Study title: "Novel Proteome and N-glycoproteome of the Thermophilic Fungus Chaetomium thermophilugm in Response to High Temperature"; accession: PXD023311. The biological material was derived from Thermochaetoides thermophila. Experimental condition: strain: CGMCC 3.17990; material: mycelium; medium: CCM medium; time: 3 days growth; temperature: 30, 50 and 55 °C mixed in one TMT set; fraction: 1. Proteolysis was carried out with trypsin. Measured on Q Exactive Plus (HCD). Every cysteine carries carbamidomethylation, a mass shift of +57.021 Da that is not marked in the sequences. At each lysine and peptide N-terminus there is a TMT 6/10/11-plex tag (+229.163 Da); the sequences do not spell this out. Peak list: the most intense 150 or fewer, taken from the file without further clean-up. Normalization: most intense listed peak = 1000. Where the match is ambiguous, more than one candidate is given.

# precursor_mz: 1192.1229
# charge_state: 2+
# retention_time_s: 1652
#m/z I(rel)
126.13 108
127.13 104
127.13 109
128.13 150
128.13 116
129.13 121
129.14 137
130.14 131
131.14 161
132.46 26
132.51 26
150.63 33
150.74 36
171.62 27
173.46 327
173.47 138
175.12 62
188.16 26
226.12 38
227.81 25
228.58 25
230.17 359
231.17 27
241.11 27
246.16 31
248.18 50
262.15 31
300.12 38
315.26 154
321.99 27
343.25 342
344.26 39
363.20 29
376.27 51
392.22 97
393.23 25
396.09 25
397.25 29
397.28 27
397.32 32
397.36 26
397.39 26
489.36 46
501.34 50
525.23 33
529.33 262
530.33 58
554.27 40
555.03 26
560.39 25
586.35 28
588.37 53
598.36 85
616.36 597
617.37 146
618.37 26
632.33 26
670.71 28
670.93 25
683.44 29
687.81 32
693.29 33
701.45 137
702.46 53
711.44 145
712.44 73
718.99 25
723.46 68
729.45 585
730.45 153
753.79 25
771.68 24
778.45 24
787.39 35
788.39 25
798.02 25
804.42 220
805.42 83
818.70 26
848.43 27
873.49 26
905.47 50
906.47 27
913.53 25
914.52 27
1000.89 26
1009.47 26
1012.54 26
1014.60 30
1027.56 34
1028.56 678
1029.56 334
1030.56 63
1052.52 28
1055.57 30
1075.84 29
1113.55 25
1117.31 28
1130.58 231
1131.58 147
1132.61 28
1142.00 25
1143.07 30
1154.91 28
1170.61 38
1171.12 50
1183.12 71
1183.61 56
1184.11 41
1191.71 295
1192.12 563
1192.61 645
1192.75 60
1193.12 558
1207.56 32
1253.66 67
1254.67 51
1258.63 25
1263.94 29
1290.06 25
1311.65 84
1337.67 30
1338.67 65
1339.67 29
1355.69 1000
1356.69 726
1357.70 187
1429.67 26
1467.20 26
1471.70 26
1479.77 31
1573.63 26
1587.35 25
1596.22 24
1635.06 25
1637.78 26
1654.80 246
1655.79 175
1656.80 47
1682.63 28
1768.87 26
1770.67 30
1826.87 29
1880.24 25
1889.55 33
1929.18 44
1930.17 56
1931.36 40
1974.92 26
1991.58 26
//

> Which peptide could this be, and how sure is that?
- LWSLPSDPQPQTPGSSITSR	99%

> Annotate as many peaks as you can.
y13 = 1355.69, y13 isotope = 1356.69, b7 = 1028.56, b3 = 616.36, b4 = 729.45, precursor++ = 1192.12, whole tag = 230.17, b1 = 343.25, b7 isotope = 1029.56, b2 = 529.33, y16 = 1654.80, y11 = 1130.58, y8 = 804.42, y13 2nd isotope = 1357.70, y16 isotope = 1655.79, tag reporter = 131.14, a1 = 315.26, b4 isotope = 730.45, tag reporter = 128.13, y11 isotope = 1131.58, b3 isotope = 617.37, b4-H2O = 711.44, tag reporter = 129.14, a4 = 701.45, tag reporter = 130.14, tag reporter = 129.13, tag reporter = 128.13, tag reporter = 127.13, tag reporter = 126.13, tag reporter = 127.13, b3-H2O = 598.36, y8 isotope = 805.42, b4-H2O isotope = 712.44, precursor-H2O++ = 1183.12, b9 = 1253.66, y13-NH3 = 1338.67, b7 2nd isotope = 1030.56, y1 = 175.12, b2 isotope = 530.33, a4 isotope = 702.46, a3 = 588.37, b9 isotope = 1254.67, y9 = 905.47, a2 = 501.34, y16 2nd isotope = 1656.80, b1 isotope = 344.26, internal PSD = 300.12, internal PQ = 226.12, y8-NH3 = 787.39, internal PSDPQ = 525.23, y2 = 262.15, y13-H2O = 1337.67, y3 = 363.20, y13-NH3 isotope = 1339.67, y9 isotope = 906.47, b6 isotope = 914.52, whole tag isotope = 231.17, y6-H2O = 632.33, y16-NH3 = 1637.78, b3 2nd isotope = 618.37, y12 = 1258.63, y8-NH3 isotope = 788.39, b6 = 913.53, y11-NH3 = 1113.55

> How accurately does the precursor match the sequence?
Theoretical m/z = 1192.1264, thus error = -2.9 ppm.

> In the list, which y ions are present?
y1, y2, y3, y8, y9, y11, y12, y13 and y16.

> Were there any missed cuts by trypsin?
No missed cleavages.

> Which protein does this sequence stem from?
Putative WD repeat protein (CTHT_0047760, G0SAT9, Chaetomium thermophilum), residues 309 to 328.